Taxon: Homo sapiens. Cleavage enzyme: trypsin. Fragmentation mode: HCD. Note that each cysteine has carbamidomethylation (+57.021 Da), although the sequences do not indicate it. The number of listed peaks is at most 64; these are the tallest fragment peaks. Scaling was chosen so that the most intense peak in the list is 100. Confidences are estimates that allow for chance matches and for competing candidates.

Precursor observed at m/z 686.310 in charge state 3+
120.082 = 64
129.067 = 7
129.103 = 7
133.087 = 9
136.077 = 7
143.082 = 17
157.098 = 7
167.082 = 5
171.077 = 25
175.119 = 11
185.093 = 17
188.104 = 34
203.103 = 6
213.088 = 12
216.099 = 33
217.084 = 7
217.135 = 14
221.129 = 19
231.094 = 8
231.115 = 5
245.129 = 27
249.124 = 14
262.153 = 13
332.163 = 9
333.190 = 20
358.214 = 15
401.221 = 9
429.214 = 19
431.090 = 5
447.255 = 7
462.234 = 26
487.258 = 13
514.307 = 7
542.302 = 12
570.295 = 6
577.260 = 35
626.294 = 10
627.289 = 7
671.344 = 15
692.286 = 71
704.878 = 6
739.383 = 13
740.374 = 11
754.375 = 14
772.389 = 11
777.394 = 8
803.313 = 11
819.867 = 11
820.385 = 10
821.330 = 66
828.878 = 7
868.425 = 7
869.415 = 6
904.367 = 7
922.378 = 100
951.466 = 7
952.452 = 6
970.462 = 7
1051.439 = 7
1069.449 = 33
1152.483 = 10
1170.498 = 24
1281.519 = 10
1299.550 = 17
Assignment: NTPSPFIETFTEDDEASR as its M+1 isotope (fairly confident)
Monoisotopic mass: 2054.9069 Da | Cleavages seen: 13 of 17 | From protein: Glutamate--cysteine ligase catalytic subunit (GCLC, P48506) | Species: Homo sapiens | Precursor neutral mass: 2055.908 Da (M+1 peak) | Residues whose order the peaks leave open: N1-T2, P3-S4, P5-I7
Peak annotations: 175.12 = y1, 262.15 = y2, 333.19 = y3, 462.23 = y4, 577.26 = y5, 692.29 = y6, 821.33 = y7, 922.38 = y8, 1069.45 = y9, 1170.50 = y10, 1299.55 = y11, 828.88 = y14++, 216.10 = b2, 245.13 = y2-NH3, 803.31 = y7-H2O, 904.37 = y8-H2O, 1051.44 = y9-H2O, 1152.48 = y10-H2O, 1281.52 = y11-H2O, 819.87 = y14-H2O++, 626.29 = b6-H2O, 739.38 = b7-H2O, 740.37 = b7-NH3, 868.43 = b8-H2O, 869.42 = b8-NH3, 970.46 = b9-NH3, 188.10 = a2, 157.10 = internal PS-CO, 167.08 = internal PS-H2O, 185.09 = internal PS, 221.13 = internal TF-CO, 231.12 = internal TF-H2O, 249.12 = internal TF, 332.16 = internal SPF, 358.21 = internal PFI, 429.21 = internal PSPF, 487.26 = internal PFIE, 542.30 = internal PSPFI, 671.34 = internal PSPFIE, 120.08 = imm. F